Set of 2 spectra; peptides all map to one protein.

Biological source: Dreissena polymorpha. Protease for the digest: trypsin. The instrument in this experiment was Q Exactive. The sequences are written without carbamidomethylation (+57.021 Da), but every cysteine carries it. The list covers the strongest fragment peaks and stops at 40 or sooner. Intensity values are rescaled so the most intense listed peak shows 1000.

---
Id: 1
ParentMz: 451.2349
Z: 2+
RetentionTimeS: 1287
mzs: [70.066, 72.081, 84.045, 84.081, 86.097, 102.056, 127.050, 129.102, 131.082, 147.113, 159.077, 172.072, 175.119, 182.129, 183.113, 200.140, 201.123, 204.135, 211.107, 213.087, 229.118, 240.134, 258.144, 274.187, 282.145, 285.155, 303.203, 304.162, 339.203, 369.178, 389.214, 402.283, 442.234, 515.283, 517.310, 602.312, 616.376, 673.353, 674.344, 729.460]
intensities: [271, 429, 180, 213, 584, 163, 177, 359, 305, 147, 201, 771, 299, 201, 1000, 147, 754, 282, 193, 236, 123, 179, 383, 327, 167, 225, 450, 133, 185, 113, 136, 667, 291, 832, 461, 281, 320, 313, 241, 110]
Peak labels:
147.113	y_1 +K
204.135	y_2 +G
303.203	y_3 +V
515.283	y_5 +PD
258.144	y_5++
602.312	y_6 +S
673.353	y_7 +A
229.118	b_2 +EV
129.102	y_1-H2O
211.107	b_2-H2O
282.145	b_3-H2O
369.178	b_4-H2O
102.056	a_1
201.123	a_2
442.234	parent-H2O++
131.082	int. AS-CO
159.077	int. AS
213.087	int. PD
70.066	immonium P
72.081	immonium V
84.045	immonium E-H2O
84.081	immonium K-NH3
Possible sequences:
1. EVASPDVGK - 99%

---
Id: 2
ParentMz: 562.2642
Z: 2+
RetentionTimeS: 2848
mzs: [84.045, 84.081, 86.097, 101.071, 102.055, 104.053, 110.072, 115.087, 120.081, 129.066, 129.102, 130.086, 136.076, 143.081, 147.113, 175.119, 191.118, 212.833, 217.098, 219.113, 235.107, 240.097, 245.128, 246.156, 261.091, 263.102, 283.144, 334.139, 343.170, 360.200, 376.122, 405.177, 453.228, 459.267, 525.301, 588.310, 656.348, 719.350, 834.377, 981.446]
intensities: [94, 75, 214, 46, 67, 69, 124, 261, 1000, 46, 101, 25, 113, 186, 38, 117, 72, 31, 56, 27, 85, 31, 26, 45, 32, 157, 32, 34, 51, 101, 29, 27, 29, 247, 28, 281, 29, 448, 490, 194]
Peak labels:
175.119	y_1 +R
246.156	y_2 +A
360.200	y_3 +N
459.267	y_4 +V
588.310	y_5 +E
719.350	y_6 +M
834.377	y_7 +D
981.446	y_8 +F
143.081	b_2 +AA
405.177	b_4 +FD
343.170	y_3-NH3
115.087	a_2
191.118	int. AF-CO
219.113	int. AF
235.107	int. FD-CO
261.091	int. ME
263.102	int. FD
334.139	int. AFD
84.045	immonium E-H2O
102.055	immonium E
104.053	immonium M
120.081	immonium F
Possible sequences:
1. AAFDMEVNAR - 99%

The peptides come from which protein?
Band 7 domain-containing protein (DPMN_008457, A0A9D4RZP2).

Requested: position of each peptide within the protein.
EVASPDVGK (136-144), AAFDMEVNAR (224-233).

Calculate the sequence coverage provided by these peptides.
19 of 425 residues covered (4%).